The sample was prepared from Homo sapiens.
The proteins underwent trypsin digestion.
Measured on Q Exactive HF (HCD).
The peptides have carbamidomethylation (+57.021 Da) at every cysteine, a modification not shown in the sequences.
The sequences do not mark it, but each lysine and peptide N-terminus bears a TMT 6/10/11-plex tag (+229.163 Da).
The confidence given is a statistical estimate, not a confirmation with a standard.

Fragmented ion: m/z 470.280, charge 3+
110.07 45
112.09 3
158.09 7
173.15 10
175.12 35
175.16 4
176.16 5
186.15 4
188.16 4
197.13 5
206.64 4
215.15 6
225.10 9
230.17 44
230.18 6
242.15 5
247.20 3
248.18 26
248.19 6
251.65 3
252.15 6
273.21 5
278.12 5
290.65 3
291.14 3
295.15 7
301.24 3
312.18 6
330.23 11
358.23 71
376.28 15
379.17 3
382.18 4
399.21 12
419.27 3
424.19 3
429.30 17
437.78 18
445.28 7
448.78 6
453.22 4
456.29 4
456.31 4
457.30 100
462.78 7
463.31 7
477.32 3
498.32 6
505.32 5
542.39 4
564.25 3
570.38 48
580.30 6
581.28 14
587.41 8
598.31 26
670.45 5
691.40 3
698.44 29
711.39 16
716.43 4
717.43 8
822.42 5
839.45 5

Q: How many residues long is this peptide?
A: Length: 10 residues.

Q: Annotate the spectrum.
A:
457.30,b2
358.23,b1
570.38,b3
110.07,Imm-H
230.17,tag ion
175.12,y1
698.44,b4
598.31,y5
429.30,a2
711.39,y6
581.28,y5-17
399.21,y3
330.23,a1
225.10,SH internal
158.09,y1-17
295.15,y2-17
312.18,y2
580.30,y5-18
670.45,a4
822.42,y7-17
839.45,y7
242.15,LQ internal
382.18,y3-17
542.39,a3
453.22,y4-17
290.65,y5-18(2+)
112.09,Imm-R-17
291.14,y5-17(2+)
424.19,QASH internal

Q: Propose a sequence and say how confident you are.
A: QVLQLQASHR (99%)

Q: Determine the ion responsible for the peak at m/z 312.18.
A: Ion y2 is the peak at m/z 312.18: the last 2 residues (HR), charge 1+.